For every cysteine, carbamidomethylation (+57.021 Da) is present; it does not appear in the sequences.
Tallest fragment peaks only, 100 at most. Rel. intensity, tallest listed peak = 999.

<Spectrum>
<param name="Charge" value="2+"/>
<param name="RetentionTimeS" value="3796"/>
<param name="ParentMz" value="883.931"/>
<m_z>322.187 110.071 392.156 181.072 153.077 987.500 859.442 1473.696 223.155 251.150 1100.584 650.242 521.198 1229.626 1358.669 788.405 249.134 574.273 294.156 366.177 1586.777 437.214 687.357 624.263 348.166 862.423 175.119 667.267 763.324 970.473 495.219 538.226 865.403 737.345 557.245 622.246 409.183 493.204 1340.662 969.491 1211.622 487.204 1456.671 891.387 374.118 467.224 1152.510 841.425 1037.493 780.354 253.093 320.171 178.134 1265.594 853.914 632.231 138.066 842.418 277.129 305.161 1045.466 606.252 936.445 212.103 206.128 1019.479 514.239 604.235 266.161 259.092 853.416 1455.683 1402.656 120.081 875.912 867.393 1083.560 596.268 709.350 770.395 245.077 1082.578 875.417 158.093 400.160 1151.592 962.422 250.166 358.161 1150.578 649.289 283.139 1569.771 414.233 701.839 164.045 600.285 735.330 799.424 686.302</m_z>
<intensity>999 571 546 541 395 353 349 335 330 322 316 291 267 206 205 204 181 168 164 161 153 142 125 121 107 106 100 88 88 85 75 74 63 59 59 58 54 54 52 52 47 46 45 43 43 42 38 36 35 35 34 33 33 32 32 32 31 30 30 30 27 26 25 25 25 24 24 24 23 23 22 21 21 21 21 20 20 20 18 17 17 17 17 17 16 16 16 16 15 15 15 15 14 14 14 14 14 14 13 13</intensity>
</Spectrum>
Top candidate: (carb)-HLDEELQATLHDFR [99%]
Molecular formula: C76H115N23O26
Theoretical neutral mass: 1765.8384 Da
Intensity explained: 73%
Cleavages seen: 13 of 13
Identified fragments: 110.071: immonium H, 120.081: immonium F, 153.077: a1, 158.093: y1-NH3, 175.119: y1, 181.072: b1, 223.155: int. LH-CO, 245.077: int. DE, 251.150: int. LH, 253.093: int. HD, 259.092: int. EE, 266.161: a2, 294.156: b2, 305.161: y2-NH3, 322.187: y2, 358.161: int. LDE, 366.177: int. LHD, 374.118: int. DEE, 400.160: int. HDF, 409.183: b3, 414.233: int. LQAT, 437.214: y3, 467.224: int. TLHD, 487.204: int. LDEE, 538.226: b4, 557.245: y4-NH3, 574.273: y4, 667.267: b5, 687.357: y5, 737.345: y12^2+, 770.395: y6-H2O, 780.354: b6, 788.405: y6, 841.425: y7-H2O, 842.418: y7-NH3, 859.442: y7, 875.417: parent-NH3^2+, 875.912: parent-NH3^2+ M+1, 891.387: b7-NH3, 962.422: b8-NH3, 969.491: y8-H2O, 970.473: y8-NH3, 987.500: y8, 1082.578: y9-H2O, 1083.560: y9-NH3, 1100.584: y9, 1211.622: y10-H2O, 1229.626: y10, 1340.662: y11-H2O, 1358.669: y11, 1455.683: y12-H2O, 1456.671: y12-NH3, 1473.696: y12, 1586.777: y13

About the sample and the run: Species of origin: Homo sapiens. Conditions of this sample: clinical group: histologically normal; time: adult; material: lung; extract: basic reversed-phase peptide fractionation; method: basic reversed-phase fractionation, LTQ Orbitrap Velos; fraction: 02. MS2 fragmentation method: HCD.